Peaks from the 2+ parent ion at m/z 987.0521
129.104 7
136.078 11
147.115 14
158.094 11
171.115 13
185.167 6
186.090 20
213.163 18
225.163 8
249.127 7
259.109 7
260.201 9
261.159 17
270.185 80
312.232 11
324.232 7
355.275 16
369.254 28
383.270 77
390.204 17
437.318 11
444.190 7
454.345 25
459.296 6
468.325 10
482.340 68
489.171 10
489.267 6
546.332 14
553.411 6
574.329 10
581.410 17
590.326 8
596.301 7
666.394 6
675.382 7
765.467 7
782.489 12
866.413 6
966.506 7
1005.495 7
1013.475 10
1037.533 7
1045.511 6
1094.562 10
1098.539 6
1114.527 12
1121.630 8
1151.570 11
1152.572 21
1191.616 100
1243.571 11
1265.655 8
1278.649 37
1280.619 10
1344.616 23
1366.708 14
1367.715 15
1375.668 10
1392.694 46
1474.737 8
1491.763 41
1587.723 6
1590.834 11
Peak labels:
147.115,y1
260.201,y2
459.296,y4
546.332,y5
675.382,y6
1037.533,y10
1094.562,y11
1191.616,y12
1278.649,y13
1392.694,y14
1491.763,y15
1590.834,y16
171.115,b2
270.185,b3
383.270,b4
482.340,b5
581.410,b6
782.489,b8
129.104,y1-18
1375.668,y14-17
1474.737,y15-17
765.467,b8-17
355.275,a4
454.345,a5
553.411,a6
185.167,int. IV-28
213.163,int. IV
249.127,int. TF
312.232,int. VLV
Rank 1: GIVLVVNSPGGGTFESAQIK
ID confidence: 99%
PTMs: none | Molecular formula: C88H145N23O28 | Precursor error: +13.5 ppm | Explained intensity: 64% | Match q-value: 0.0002 | Protein: Signal peptide peptidase SppA (sppA, A0AAW9K6V7) | Protein positions: 109-128 | Measured neutral mass: 1972.090 Da

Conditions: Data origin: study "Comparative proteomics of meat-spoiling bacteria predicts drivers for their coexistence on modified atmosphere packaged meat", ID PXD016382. Experimental condition: material: bacterial cells; medium: meat simulation medium; time: exponential growth phase. Peptides were produced with trypsin as the protease. Peptides were fragmented with HCD and the spectra were recorded on Q Exactive HF-X.